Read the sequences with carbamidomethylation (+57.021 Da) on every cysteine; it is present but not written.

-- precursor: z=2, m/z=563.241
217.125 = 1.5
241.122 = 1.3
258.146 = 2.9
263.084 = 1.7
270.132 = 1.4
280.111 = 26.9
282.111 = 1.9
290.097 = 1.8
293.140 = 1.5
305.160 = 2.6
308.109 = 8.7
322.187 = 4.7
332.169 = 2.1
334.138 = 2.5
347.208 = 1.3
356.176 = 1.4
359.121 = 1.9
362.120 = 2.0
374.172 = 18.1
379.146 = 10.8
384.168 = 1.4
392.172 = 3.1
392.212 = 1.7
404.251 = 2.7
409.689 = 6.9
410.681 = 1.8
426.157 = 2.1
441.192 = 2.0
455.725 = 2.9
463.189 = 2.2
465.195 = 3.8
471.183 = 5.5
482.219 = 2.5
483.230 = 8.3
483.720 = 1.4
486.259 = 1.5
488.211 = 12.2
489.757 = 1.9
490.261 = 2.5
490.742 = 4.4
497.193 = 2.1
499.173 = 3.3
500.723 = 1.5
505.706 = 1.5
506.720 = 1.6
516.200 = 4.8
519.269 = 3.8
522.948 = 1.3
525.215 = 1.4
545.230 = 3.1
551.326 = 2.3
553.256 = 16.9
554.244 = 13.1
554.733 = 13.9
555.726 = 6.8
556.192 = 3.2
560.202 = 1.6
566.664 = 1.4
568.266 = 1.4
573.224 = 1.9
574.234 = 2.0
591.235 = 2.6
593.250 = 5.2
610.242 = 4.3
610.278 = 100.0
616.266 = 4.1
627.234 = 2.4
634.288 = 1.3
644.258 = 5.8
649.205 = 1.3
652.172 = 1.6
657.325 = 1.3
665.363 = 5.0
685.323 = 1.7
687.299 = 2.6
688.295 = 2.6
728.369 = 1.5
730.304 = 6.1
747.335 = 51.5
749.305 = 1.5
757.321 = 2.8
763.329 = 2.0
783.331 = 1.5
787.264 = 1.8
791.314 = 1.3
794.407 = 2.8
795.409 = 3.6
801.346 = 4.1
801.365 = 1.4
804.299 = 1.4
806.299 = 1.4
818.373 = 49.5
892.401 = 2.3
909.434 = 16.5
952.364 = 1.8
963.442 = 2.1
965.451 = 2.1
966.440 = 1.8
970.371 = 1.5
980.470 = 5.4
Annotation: 280.111 [a2], 290.097 [b2-H2O], 305.160 [y2-NH3], 308.109 [b2], 322.187 [y2], 374.172 [y6++], 379.146 [b3], 409.689 [y7++], 426.157 [HGAC internal], 465.195 [y3-NH3], 482.219 [y3], 483.230 [y8++], 488.211 [a4], 516.200 [b4], 545.230 [a5], 553.256 [y4], 554.244 [prec-H2O++], 554.733 [prec-NH3++], 573.224 [b5], 593.250 [y5-NH3], 610.278 [y5], 616.266 [a6], 644.258 [b6], 730.304 [y6-NH3], 747.335 [y6], 801.346 [y7-NH3], 804.299 [b7], 818.373 [y7], 965.451 [y8]
Candidate peptides:
#1 CFAHGACFR [high]
Modified residues: only the fixed ones
Monoisotopic mass: 1124.4644 Da
Observed mass: 1124.467 Da
Stretches of unproven order: F8-R9

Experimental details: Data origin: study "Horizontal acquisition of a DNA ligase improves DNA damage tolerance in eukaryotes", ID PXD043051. This sample is of Adineta vaga origin. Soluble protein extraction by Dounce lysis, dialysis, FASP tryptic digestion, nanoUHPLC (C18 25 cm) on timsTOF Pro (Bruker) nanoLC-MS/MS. Conditions of this sample: material: whole animal soluble protein extract. Proteolysis was carried out with trypsin. Tandem mass spectra were obtained on timsTOF Pro.